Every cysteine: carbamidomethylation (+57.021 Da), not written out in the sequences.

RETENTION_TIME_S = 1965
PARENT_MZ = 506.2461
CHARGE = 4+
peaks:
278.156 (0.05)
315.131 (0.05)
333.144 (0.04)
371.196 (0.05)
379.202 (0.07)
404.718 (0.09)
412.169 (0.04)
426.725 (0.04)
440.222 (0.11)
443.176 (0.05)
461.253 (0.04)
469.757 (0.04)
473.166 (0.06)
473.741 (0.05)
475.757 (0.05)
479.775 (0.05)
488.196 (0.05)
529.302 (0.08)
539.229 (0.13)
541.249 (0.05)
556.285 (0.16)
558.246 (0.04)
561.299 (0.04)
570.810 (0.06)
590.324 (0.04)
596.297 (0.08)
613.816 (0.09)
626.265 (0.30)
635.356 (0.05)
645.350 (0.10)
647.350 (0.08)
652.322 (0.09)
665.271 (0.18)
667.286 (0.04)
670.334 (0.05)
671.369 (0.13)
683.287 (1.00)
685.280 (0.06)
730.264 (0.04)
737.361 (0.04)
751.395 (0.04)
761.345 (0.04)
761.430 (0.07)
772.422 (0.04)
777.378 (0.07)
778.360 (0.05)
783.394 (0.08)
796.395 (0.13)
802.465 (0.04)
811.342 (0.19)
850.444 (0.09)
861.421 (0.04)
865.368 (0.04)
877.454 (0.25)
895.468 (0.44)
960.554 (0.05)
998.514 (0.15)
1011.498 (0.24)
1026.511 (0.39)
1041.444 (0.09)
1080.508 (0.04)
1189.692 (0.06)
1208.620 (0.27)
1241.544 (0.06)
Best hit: KDLSLNHSMISLGSCTMK
Reliability: fairly confident
Competing matches: none
Modified residues: only the fixed ones
Error: -9.4 ppm
Intensity explained: 57%
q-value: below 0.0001
Taxon: Flavobacterium johnsoniae
Residues the ladder does not order: K1-N6, I10-S11, M17-K18
Peak labels: y2 (278.156) | y6-H2O 2+ (333.144) | y3 (379.202) | b7 2+ (404.718) | y4 (539.229) | b10-H2O 2+ (561.299) | b11 2+ (613.816) | y5 (626.265) | y6-H2O (665.271) | b6 (671.369) | y6 (683.287) | y7-H2O (778.360) | b8-H2O (877.454) | b8 (895.468) | a9 (998.514) | precursor 2+ (1011.498) | b9 (1026.511) | b11-H2O (1208.620)

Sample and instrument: The analysed material came from Flavobacterium johnsoniae. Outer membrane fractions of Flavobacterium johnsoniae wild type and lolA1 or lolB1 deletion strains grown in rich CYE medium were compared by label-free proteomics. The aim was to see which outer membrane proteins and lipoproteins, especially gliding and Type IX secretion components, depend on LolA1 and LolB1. The proteins underwent trypsin digestion. The mass spectrometer used for acquisition was timsTOF Pro.